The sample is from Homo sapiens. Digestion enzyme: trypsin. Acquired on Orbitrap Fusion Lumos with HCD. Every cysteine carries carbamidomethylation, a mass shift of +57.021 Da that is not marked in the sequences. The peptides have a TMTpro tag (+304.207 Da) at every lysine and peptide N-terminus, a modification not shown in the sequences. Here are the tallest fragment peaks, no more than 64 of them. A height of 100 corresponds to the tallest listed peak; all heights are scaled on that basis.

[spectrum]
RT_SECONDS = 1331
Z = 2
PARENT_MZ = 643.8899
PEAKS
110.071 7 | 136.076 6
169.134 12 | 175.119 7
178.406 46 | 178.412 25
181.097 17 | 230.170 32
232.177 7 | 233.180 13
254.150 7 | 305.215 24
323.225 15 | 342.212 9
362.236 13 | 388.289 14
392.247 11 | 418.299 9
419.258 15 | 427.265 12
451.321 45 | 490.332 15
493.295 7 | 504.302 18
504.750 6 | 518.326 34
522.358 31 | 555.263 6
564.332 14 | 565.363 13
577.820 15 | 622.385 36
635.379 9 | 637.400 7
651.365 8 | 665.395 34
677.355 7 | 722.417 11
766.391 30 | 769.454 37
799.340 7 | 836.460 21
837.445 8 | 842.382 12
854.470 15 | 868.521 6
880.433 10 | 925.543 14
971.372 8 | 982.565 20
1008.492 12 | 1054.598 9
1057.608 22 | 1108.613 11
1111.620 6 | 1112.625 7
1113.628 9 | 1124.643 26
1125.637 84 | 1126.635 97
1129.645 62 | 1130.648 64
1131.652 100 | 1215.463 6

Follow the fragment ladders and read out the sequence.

Precursor m/z 643.8899, charge 2+, neutral mass 1285.765 Da.

y series, C-terminal residue first, counted from water plus a proton (19.018):
y1 451.321: +432.303 = K(+304.21)
y2 565.363: +114.042 = N
y3 622.385: +57.022 = G
y4 769.454: +147.069 = F
y5 868.521: +99.067 = V
y6 925.543: +57.022 = G
Step from the final y ion to the whole peptide (MH+): 361.23 = G with the terminal +304.21

b ladder as read from the N-terminus, with a proton (1.007) as the base:
b1 362.236: +361.229 = G with the terminal +304.21
b2 419.258: +57.022 = G
b3 518.326: +99.068 = V
b4 665.395: +147.069 = F
b5 722.417: +57.022 = G
b6 836.460: +114.043 = N
Step from the final b ion to the whole peptide (MH+ - H2O): 432.30 = K(+304.21)

The matched peptide reads GGVFGNK and has a calculated mass of 1285.764 Da.

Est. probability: 0.99
What each peak is: 305.215 [intact tag], 362.236 [b1], 419.258 [b2], 451.321 [y1], 490.332 [a3], 518.326 [b3], 565.363 [y2], 622.385 [y3], 635.379 [precursor-NH3^2], 637.400 [a4], 665.395 [b4], 722.417 [b5], 769.454 [y4], 836.460 [b6], 868.521 [y5], 925.543 [y6]